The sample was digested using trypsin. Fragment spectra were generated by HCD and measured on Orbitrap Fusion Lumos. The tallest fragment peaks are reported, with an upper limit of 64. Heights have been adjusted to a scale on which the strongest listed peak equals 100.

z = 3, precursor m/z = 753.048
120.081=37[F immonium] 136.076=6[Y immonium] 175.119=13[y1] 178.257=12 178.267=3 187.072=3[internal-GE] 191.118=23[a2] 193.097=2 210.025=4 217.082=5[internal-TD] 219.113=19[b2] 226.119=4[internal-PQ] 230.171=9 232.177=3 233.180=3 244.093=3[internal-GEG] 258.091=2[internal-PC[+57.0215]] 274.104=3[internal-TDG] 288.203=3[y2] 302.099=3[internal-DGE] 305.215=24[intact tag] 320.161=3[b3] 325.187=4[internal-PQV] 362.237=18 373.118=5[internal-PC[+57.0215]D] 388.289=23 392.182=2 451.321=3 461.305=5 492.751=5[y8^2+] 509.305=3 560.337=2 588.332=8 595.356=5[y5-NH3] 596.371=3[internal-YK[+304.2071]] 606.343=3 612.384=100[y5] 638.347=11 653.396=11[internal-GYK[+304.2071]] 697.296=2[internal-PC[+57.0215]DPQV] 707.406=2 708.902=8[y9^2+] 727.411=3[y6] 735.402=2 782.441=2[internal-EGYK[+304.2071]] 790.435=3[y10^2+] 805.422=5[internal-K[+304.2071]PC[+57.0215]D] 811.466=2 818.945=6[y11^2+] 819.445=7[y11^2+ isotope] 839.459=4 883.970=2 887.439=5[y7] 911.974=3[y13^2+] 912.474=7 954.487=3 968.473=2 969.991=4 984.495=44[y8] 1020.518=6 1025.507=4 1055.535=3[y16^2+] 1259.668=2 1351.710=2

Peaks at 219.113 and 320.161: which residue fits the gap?
The separation is 101.048, consistent with threonine (T) at residue mass 101.048.

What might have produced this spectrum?
FATDGEGYK[+304.2071]PC[+57.0215]DPQVIR
Reliability: secure, 99%
Not ruled out: -